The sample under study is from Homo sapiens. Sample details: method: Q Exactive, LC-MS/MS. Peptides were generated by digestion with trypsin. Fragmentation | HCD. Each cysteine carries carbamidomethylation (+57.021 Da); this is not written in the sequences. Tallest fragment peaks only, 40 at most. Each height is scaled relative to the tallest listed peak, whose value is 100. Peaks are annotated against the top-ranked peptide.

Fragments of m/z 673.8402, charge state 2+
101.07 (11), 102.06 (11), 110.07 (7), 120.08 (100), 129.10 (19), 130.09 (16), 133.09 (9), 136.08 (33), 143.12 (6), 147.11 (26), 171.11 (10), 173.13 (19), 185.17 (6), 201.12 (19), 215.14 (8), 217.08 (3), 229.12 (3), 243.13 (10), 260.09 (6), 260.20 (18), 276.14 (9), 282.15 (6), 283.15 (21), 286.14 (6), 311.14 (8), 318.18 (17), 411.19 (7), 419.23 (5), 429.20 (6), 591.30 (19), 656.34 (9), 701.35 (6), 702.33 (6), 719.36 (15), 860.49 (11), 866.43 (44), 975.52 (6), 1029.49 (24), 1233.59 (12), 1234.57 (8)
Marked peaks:
y1 +K	147.11
y2 +I	260.20
y5 +SED	591.30
y6 +Q	719.36
y7 +F	866.43
y8 +Y	1029.49
y10 +GF	1233.59
b2 +LG	171.11
b3 +F	318.18
y1-H2O	129.10
y1-NH3	130.09
y6-H2O	701.35
y6-NH3	702.33
a2	143.12
DI-CO internal	201.12
SE internal	217.08
DI internal	229.12
FQ internal	276.14
FY-CO internal	283.15
FY internal	311.14
immonium Q	101.07
immonium E	102.06
immonium F	120.08
immonium Y	136.08
Peptide matches:
* LGFYFQSEDIK (prob. 99%)
Modifications: none | Molecular formula: C64H91N13O19 | Calculated monoisotopic mass: 1345.6554 Da | Precursor mass error: +7.7 ppm | Bonds covered: 8 of 10 | From protein: Inter-alpha-trypsin inhibitor heavy chain H2 (ITIH2, P19823) | Location: 762-772